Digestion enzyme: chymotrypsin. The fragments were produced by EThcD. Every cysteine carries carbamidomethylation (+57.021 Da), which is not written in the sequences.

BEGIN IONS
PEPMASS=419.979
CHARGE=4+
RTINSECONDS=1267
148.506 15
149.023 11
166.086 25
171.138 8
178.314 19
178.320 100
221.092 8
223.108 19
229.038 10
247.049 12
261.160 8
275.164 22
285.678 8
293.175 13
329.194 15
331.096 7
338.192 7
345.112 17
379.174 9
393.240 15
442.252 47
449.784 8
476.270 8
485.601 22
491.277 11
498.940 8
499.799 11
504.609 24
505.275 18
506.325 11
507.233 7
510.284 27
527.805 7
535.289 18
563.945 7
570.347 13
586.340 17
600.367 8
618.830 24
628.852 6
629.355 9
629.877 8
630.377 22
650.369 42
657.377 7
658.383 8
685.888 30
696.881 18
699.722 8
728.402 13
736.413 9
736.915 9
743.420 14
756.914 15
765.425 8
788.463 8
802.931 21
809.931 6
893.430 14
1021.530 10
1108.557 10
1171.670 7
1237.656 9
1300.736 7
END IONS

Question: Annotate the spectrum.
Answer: y1 +F (166.086), y2 +G (223.108), z4 (379.174), z5 +Q (507.233), z8 +LIC (893.430), z9 +K (1021.530), z10 +S (1108.557), z11^2+ +K (618.830), z12^2+ +R (696.881), z14^3+ +NP (535.289), b13^3+ (485.601), b14^3+ +G (504.609), c4 (442.252), c5 +K (570.347), c5^2+ (285.678), c6 +S (657.377), c6^2+ (329.194), c7^2+ +K (393.240), c8^2+ +L (449.784), c9^2+ +I (506.325), c10 +C (1171.670), c10^2+ (586.340), c11^2+ +Q (650.369), c12^2+ +A (685.888), c13^2+ +T (736.413), c13^3+ (491.277), c14^3+ +G (510.284), z11+1 (1237.656), c13^2+ isotope (736.915)

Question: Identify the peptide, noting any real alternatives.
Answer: GNPRKSKLICQATGF
Probability: 99%
Competing matches: n/a

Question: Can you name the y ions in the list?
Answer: y1 and y2.

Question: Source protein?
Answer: Immunoglobulin heavy constant mu (IGHM, P01871), residues 125 to 139; it is shared, with other genes numbering 1.